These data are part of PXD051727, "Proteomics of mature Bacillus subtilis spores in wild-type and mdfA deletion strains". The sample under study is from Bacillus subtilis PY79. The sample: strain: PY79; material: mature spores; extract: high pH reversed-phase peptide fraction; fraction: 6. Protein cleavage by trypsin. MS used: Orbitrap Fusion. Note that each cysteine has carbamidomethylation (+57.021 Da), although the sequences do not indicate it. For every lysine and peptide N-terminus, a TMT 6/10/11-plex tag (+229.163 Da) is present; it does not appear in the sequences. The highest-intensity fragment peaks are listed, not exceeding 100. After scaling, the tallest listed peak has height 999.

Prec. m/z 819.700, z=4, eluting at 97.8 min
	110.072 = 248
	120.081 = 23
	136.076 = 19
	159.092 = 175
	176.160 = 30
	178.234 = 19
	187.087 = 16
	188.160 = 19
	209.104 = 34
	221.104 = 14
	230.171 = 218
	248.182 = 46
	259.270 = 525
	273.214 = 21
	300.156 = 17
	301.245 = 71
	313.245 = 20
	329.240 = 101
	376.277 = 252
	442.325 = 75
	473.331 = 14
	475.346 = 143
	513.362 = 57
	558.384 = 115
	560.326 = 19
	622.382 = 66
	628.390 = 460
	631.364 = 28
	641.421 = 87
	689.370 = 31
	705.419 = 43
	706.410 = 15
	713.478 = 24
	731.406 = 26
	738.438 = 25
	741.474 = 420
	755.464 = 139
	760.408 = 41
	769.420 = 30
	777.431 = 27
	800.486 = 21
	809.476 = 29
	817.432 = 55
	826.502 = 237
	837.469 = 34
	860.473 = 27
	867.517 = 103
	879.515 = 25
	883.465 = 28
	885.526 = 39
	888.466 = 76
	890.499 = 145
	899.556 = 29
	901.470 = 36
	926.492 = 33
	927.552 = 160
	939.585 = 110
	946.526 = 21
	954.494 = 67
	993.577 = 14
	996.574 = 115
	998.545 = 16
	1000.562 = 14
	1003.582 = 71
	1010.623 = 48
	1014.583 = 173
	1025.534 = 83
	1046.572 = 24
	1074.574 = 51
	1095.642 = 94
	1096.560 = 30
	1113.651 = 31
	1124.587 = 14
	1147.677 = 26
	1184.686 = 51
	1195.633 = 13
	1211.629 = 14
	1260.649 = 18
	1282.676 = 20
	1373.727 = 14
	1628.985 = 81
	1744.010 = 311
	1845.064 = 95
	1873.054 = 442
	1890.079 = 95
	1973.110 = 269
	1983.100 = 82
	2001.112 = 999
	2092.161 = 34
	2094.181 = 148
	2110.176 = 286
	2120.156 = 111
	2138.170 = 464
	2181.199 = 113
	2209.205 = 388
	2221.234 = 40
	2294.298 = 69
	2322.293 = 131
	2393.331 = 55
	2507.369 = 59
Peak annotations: y(1) = 376.277 | y(2) = 475.346 | y(3) = 622.382 | y(4) = 769.420 | y(5) = 883.465 | y(6) = 954.494 | b(1) = 329.240 | b(2) = 442.325 | b(3) = 513.362 | b(4) = 628.390 | b(5) = 741.474 | b(6) = 927.552 | b(7) = 1014.583 | b(8) = 1113.651 | b(9) = 1184.686 | b(11) = 1628.985 | b(12) = 1744.010 | b(13) = 1873.054 | b(14) = 2001.112 | b(15) = 2138.170 | b(16) = 2209.205 | b(17) = 2322.293 | b(18) = 2393.331 | b(19) = 2507.369 | y(3)-CH4SO = 558.384 | y(4)-CH4SO = 705.419 | y(6)-CH4SO = 890.499 | y(7)-CH4SO = 1003.582 | b(7)-H2O = 996.574 | b(8)-H2O = 1095.642 | b(14)-H2O = 1983.100 | b(15)-H2O = 2120.156 | a(1) = 301.245 | a(5) = 713.478 | a(6) = 899.556 | a(13) = 1845.064 | a(14) = 1973.110 | a(15) = 2110.176 | a(17) = 2294.298 | HA internal = 209.104 | LAD internal = 300.156 | SKD internal = 560.326 | ASKD internal = 631.364 | SKDE internal = 689.370 | Imm-H = 110.072 | Imm-W = 159.092 | intact tag = 230.171
Sequence: VLADLWSVASKDEQHAIANM[Oxidation]M[Oxidation]VK, probability 0.99
PTMs: oxidation on M20 and oxidation on M21 | Molecular formula: C136[13C]12H242N33[15N]3O42S2 | Explained intensity: 73% | Backbone bonds with an ion: 21 of 22 | Protein: Uncharacterized protein YmfJ (ymfJ, O31768) | Protein positions: 55-77 | Species: Bacillus subtilis | Precursor neutral mass: 3274.771 Da